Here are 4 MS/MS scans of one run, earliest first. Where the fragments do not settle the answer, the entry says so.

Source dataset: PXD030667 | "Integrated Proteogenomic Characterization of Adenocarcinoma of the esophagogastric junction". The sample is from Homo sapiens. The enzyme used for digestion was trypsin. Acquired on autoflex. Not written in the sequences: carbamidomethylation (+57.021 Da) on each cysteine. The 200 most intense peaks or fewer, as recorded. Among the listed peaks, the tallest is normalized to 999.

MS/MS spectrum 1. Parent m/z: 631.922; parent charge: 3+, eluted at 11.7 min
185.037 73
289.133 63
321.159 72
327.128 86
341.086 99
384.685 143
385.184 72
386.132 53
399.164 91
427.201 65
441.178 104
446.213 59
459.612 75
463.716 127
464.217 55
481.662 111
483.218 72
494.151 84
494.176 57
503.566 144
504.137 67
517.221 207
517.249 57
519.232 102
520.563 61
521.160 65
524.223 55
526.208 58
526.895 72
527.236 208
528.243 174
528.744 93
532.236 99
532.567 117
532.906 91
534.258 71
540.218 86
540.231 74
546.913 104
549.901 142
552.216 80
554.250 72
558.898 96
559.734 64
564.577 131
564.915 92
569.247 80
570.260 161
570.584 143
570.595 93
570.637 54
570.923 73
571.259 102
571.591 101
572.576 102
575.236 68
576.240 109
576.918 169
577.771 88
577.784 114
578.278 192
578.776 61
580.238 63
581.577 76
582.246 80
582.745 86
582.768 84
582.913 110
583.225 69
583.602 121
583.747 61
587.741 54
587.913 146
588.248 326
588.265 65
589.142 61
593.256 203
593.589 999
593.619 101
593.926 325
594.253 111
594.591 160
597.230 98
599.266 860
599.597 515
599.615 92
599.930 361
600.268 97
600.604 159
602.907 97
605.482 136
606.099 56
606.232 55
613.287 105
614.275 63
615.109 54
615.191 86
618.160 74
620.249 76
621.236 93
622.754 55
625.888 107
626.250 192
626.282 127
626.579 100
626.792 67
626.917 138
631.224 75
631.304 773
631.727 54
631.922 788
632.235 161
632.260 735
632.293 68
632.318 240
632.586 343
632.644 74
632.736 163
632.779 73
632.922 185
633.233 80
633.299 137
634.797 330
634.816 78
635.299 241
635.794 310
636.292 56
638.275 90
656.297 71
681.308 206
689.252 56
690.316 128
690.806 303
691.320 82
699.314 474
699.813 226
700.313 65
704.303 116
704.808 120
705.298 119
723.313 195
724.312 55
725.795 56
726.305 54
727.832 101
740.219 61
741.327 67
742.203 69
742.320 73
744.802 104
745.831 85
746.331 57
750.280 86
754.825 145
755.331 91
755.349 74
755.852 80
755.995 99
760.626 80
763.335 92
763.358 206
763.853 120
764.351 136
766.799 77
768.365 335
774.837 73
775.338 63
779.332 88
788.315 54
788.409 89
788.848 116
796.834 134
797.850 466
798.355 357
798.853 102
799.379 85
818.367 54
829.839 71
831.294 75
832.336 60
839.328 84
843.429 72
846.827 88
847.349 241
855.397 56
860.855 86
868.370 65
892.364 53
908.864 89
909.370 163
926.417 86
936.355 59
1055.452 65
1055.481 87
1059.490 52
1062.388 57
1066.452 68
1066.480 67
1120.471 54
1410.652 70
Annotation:
534.258,y(5)
768.365,y(7)
384.685,y(7)^2
855.397,y(8)
926.417,y(9)
463.716,y(9)^2
1055.481,y(10)
577.771,y(11)^2
634.797,y(12)^2
699.314,y(13)^2
763.358,y(14)^2
740.219,b(6)
788.315,b(14)^2
517.221,y(5)-NH3
613.287,y(6)-H2O
614.275,y(6)-NH3
519.232,y(10)-H2O^2
626.282,y(12)-NH3^2
690.316,y(13)-H2O^2
690.806,y(13)-NH3^2
754.825,y(14)-NH3^2
797.850,y(15)-H2O^2
399.164,b(4)-H3PO4
741.327,b(7)-H3PO4
796.834,b(15)-H3PO4^2
341.086,a(3)
599.266,p-H3PO4^3
626.250,p-NH3^3
631.922,p^3
385.184,y(7)^2 iso1
464.217,y(9)^2 iso1
599.597,p-H3PO4^3 iso1
599.930,p-H3PO4^3 iso2
600.268,p-H3PO4^3 iso3
626.579,p-NH3^3 iso1
626.917,p-NH3^3 iso2
632.260,p^3 iso1
635.299,y(12)^2 iso1
699.813,y(13)^2 iso1
700.313,y(13)^2 iso2
755.331,y(14)-NH3^2 iso1
763.853,y(14)^2 iso1
764.351,y(14)^2 iso2
798.355,y(15)-H2O^2 iso1
798.853,y(15)-H2O^2 iso2
Best candidate: S(+79.97)NSQENVEASHPSQDGK
Assignment confidence: about even
Not ruled out: SNS(+79.97)QENVEASHPSQDGK (about even)
Too few site-determining ions to place the modification firmly.

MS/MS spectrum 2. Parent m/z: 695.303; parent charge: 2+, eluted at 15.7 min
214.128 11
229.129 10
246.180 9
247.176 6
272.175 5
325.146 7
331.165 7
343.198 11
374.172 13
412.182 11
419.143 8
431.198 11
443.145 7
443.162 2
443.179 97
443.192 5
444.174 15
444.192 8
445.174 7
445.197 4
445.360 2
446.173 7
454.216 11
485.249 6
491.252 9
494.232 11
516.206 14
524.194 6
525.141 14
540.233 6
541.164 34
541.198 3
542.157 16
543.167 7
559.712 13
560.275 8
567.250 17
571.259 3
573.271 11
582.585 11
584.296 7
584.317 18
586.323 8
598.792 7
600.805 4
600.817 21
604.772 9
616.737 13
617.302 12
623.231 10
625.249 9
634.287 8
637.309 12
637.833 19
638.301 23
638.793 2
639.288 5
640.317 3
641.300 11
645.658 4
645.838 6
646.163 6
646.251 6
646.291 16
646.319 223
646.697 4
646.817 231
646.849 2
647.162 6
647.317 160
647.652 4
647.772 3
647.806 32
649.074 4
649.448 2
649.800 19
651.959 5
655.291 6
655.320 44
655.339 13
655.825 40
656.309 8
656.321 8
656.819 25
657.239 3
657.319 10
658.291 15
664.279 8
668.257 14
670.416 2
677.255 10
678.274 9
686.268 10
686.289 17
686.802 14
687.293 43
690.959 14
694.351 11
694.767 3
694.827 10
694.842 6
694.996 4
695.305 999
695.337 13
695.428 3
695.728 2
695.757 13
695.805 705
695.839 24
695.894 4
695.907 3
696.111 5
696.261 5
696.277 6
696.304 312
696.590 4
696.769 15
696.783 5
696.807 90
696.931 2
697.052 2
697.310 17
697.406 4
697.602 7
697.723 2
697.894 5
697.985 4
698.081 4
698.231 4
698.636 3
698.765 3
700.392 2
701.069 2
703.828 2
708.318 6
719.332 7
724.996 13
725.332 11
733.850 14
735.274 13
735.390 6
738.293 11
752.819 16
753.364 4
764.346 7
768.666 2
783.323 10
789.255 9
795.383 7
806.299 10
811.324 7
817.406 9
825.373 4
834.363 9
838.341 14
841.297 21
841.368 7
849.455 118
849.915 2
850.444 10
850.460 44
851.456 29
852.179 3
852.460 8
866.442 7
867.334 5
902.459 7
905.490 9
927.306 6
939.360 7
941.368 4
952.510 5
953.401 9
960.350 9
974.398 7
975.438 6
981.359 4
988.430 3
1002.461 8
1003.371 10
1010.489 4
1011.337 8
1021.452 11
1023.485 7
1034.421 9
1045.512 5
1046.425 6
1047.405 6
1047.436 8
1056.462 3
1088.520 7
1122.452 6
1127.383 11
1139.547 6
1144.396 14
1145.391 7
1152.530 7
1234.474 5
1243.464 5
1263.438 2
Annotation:
272.175,y(2)
584.317,y(6)
849.455,y(9)
214.128,b(2)
541.164,b(4)
735.274,b(6)
806.299,b(7)
974.398,b(9)
516.206,b(10)^2
735.390,y(8)-NH3
443.179,b(4)-H3PO4
540.233,b(5)-H3PO4
708.318,b(7)-H3PO4
646.319,p-H3PO4^2
686.802,p-NH3^2
695.305,p^2
646.817,p-H3PO4^2 iso1
647.317,p-H3PO4^2 iso2
850.460,y(9) iso1
851.456,y(9) iso2
852.460,y(9) iso3
Best candidate: RGCS(+79.97)PPAPAGSPR
Assignment confidence: almost certain
Not ruled out: -
Calculated mass: 1388.6020 Da
Matched intensity: 44%
Order not fixed by the main ion series: R1-G2, C3-S4, P8-A9, P12-R13

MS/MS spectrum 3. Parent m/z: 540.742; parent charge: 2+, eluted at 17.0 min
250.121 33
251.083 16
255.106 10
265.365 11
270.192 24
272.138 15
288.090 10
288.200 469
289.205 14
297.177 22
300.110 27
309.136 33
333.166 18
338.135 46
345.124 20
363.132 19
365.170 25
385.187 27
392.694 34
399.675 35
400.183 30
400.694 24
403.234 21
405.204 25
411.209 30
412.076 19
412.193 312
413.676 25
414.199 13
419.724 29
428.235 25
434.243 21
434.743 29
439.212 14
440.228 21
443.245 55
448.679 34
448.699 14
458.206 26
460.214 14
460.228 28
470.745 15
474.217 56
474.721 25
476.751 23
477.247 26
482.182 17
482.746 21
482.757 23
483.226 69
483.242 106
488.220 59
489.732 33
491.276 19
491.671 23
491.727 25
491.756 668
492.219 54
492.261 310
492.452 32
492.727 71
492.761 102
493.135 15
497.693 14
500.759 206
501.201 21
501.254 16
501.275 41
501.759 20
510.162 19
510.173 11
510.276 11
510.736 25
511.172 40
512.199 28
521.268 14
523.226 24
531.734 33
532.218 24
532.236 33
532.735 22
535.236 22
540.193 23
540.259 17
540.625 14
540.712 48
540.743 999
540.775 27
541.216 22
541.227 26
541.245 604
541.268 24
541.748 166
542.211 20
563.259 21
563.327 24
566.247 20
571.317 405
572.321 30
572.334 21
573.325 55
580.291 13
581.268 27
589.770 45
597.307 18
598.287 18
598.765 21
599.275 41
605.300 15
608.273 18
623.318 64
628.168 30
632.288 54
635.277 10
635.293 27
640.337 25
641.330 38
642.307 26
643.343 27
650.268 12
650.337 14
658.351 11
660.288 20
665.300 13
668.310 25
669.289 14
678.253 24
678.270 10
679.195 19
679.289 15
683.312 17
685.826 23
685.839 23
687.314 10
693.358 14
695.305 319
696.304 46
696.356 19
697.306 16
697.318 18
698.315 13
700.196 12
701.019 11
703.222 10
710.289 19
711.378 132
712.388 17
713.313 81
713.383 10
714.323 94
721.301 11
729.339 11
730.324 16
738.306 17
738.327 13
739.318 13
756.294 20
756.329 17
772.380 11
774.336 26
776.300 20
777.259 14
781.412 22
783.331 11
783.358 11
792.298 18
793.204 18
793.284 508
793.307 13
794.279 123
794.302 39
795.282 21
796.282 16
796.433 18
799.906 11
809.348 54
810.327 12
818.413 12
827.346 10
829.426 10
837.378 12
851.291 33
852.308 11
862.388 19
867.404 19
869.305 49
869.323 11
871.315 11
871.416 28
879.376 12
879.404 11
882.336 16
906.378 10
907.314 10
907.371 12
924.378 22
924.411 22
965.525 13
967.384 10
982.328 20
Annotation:
288.200,y(2)
403.234,y(3)
571.317,y(5)
738.306,y(6)
809.348,y(7)
483.226,y(8)^2
272.138,b(2)
510.162,b(4)
678.253,b(6)
793.284,b(7)
906.378,b(8)
270.192,y(2)-H2O
640.337,y(6)-H3PO4
711.378,y(7)-H3PO4
434.243,y(8)-H3PO4^2
474.217,y(8)-H2O^2
255.106,b(2)-NH3
412.193,b(4)-H3PO4
493.135,b(4)-NH3
695.305,b(7)-H3PO4
491.756,p-H3PO4^2
531.734,p-H2O^2
532.236,p-NH3^2
540.743,p^2
289.205,y(2) iso1
474.721,y(8)-H2O^2 iso1
492.261,p-H3PO4^2 iso1
492.761,p-H3PO4^2 iso2
532.735,p-NH3^2 iso1
572.321,y(5) iso1
696.304,b(7)-H3PO4 iso1
697.306,b(7)-H3PO4 iso2
698.315,b(7)-H3PO4 iso3
Best candidate: DRAS(+79.97)PADLR
Assignment confidence: almost certain
Not ruled out: -
Calculated mass: 1079.4761 Da
Matched intensity: 50%
Order not fixed by the main ion series: P5-A6

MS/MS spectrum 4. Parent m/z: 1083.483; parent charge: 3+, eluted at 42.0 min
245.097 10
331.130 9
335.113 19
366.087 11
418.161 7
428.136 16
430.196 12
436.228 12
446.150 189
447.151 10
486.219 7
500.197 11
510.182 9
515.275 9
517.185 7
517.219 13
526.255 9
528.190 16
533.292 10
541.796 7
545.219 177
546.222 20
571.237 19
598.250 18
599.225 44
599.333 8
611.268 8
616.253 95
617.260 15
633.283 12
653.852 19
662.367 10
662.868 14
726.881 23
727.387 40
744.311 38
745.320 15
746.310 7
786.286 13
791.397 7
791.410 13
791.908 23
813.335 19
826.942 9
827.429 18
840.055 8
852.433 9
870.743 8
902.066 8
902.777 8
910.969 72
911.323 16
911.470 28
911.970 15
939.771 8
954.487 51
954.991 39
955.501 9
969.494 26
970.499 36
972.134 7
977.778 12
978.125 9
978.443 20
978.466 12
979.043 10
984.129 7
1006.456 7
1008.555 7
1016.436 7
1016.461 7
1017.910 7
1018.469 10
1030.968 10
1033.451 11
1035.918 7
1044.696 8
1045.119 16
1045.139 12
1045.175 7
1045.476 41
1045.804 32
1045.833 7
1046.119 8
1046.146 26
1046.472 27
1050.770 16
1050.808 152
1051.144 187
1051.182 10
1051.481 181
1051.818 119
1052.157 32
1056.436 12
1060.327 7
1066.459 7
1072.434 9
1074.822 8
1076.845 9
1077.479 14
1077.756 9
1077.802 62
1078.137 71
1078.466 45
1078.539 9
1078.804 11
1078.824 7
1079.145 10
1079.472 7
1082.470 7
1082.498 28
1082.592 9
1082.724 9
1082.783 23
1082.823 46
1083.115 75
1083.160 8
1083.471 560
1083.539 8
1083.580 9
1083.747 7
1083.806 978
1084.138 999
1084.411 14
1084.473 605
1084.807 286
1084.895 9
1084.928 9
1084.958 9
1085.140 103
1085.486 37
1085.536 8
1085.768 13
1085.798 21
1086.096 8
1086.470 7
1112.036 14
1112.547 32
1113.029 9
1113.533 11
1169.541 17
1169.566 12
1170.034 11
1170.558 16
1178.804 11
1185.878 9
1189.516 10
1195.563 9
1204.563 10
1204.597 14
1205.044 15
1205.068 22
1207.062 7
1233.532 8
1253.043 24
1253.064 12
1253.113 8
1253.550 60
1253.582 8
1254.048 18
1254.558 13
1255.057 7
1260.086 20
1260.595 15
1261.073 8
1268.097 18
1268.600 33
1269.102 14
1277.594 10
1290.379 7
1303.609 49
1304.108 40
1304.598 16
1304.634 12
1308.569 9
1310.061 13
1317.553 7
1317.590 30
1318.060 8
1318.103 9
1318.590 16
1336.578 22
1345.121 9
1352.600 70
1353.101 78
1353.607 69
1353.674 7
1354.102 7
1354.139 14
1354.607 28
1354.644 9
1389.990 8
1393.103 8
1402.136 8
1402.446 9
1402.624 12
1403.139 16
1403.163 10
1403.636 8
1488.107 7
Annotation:
533.292,y(4)
969.494,y(8)
541.796,y(9)^2
662.367,y(11)^2
726.881,y(12)^2
791.410,y(13)^2
826.942,y(14)^2
910.969,y(16)^2
954.487,y(17)^2
1112.036,y(20)^2
1169.566,y(21)^2
1253.064,y(22)^2
1352.600,y(24)^2
1402.136,y(25)^2
977.778,y(26)^3
446.150,b(4)
545.219,b(5)
616.253,b(6)
744.311,b(7)
911.323,b(8)
515.275,y(4)-H2O
653.852,y(11)-NH3^2
1268.097,y(23)-H3PO4^2
1308.569,y(23)-NH3^2
1303.609,y(24)-H3PO4^2
1393.103,y(25)-H2O^2
428.136,b(4)-H2O
528.190,b(5)-NH3
598.250,b(6)-H2O
599.225,b(6)-NH3
813.335,b(8)-H3PO4
1253.043,b(24)-H3PO4^2
1050.808,p-H3PO4^3
1077.479,p-H2O^3
1077.802,p-NH3^3
1083.471,p^3
447.151,b(4) iso1
546.222,b(5) iso1
617.260,b(6) iso1
662.868,y(11)^2 iso1
727.387,y(12)^2 iso1
745.320,b(7) iso1
791.908,y(13)^2 iso1
911.470,y(16)^2 iso1
911.970,y(16)^2 iso2
954.991,y(17)^2 iso1
955.501,y(17)^2 iso2
1051.144,p-H3PO4^3 iso1
1051.481,p-H3PO4^3 iso2
1051.818,p-H3PO4^3 iso3
1078.137,p-NH3^3 iso1
1078.466,p-NH3^3 iso2
1078.804,p-NH3^3 iso3
1112.547,y(20)^2 iso1
1253.550,b(24)-H3PO4^2 iso1
1254.048,b(24)-H3PO4^2 iso2
1254.558,b(24)-H3PO4^2 iso3
1268.600,y(23)-H3PO4^2 iso1
1269.102,y(23)-H3PO4^2 iso2
1304.108,y(24)-H3PO4^2 iso1
1304.598,y(24)-H3PO4^2 iso2
1353.101,y(24)^2 iso1
1353.607,y(24)^2 iso2
1354.102,y(24)^2 iso3
Best candidate: DSDQVAQS(+79.97)DGEESPAAEEQLLGEHIKEEK
Assignment confidence: almost certain
Not ruled out: -
Calculated mass: 3247.4042 Da
Matched intensity: 40%
Order not fixed by the main ion series: D1-D3, G10-E12, P14-A15, Q19-L20, G22-I25, K26-K29